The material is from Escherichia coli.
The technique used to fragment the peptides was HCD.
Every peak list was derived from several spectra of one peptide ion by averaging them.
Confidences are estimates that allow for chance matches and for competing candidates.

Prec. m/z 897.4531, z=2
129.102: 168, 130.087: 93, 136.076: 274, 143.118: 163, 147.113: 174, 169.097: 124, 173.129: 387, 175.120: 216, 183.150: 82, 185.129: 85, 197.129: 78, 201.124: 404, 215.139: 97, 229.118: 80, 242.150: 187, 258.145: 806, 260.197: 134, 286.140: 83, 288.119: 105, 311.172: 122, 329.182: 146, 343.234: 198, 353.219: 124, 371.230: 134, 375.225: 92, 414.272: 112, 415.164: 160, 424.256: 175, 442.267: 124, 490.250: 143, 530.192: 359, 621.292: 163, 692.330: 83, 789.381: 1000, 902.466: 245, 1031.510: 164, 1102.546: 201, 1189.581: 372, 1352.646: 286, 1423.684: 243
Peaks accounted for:
mz,ion
147.11,y1+ +K
260.20,y2+ +L
375.23,y3+ +D
490.25,y4+ +D
621.29,y5+ +M
692.33,y6+ +A
789.38,y7+ +P
902.47,y8+ +L
1031.51,y9+ +E
1189.58,y11+ +SA
1352.65,y12+ +Y
1423.68,y13+ +A
201.12,b2+ +SL
258.15,b3+ +G
371.23,b4+ +L
442.27,b5+ +A
129.10,y1-H2O+
130.09,y1-NH3+
353.22,b4-H2O+
424.26,b5-H2O+
173.13,a2+
343.23,a4+
414.27,a5+
169.10,int. PA
185.13,int. LA
229.12,int. DL
242.15,int. GLA
288.12,int. SAE
415.16,int. PAMD
530.19,int. PAMDD
136.08,Y immonium
Candidates: {"SLGLAYSAELPAMDDLK": "99%"}
Formula: C79H128N18O27S
Calculated monoisotopic mass: 1792.8917 Da
Share of listed intensity explained: 86%
Backbone bonds with an ion: 14 of 16
From protein: Universal stress protein F (uspF, P37903)
Order taken from the database: S1-L2, S7-A8